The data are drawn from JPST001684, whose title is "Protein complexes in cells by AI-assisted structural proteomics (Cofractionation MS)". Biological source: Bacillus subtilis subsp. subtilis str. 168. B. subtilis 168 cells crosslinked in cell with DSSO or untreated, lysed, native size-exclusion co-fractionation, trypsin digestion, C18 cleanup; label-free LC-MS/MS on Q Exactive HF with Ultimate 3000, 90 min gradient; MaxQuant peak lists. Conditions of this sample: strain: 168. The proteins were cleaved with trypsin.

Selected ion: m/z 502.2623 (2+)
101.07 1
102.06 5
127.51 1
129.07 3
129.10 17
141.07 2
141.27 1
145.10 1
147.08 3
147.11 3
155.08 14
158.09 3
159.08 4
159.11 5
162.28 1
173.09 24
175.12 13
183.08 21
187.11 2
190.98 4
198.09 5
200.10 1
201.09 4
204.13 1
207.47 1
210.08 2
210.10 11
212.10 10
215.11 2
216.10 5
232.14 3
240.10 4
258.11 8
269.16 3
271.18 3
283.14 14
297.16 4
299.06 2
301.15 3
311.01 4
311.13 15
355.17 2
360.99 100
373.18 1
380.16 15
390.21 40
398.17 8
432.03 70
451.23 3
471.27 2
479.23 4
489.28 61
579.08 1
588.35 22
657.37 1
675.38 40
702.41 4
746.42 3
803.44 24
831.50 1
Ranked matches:
* EAGASVVGTGR, 99%
Formula: C40H70N14O16; Precursor mass error: +0.6 ppm; Cleavages seen: 8 of 10; Organism: Bacillus subtilis; Neutral mass: 1002.510 Da; Order taken from the database: E1-A2, G8-T9
Annotated peaks:
101.07 1 internal AG-CO
102.06 5 a1
127.51 1 none
129.07 3 internal AG
129.10 17 none
141.07 2 internal AS-H2O
141.27 1 none
145.10 1 none
147.08 3 none
147.11 3 none
155.08 14 none
158.09 3 y1-NH3
159.08 4 internal AS
159.11 5 internal SV-CO
162.28 1 none
173.09 24 a2
175.12 13 y1
183.08 21 b2-H2O
187.11 2 internal SV
190.98 4 none
198.09 5 internal GAS-H2O
200.10 1 internal AGA
201.09 4 b2
204.13 1 none
207.47 1 none
210.08 2 none
210.10 11 none
212.10 10 none
215.11 2 y2-NH3
216.10 5 internal GAS
232.14 3 y2
240.10 4 b3-H2O
258.11 8 b3
269.16 3 none
271.18 3 none
283.14 14 none
297.16 4 none
299.06 2 none
301.15 3 none
311.01 4 none
311.13 15 b4-H2O
355.17 2 none
360.99 100 none
373.18 1 y4-NH3
380.16 15 none
390.21 40 y4
398.17 8 b5-H2O
432.03 70 none
451.23 3 none
471.27 2 y5-H2O
479.23 4 none
489.28 61 y5
579.08 1 none
588.35 22 y6
657.37 1 y7-H2O
675.38 40 y7
702.41 4 none
746.42 3 y8
803.44 24 y9
831.50 1 none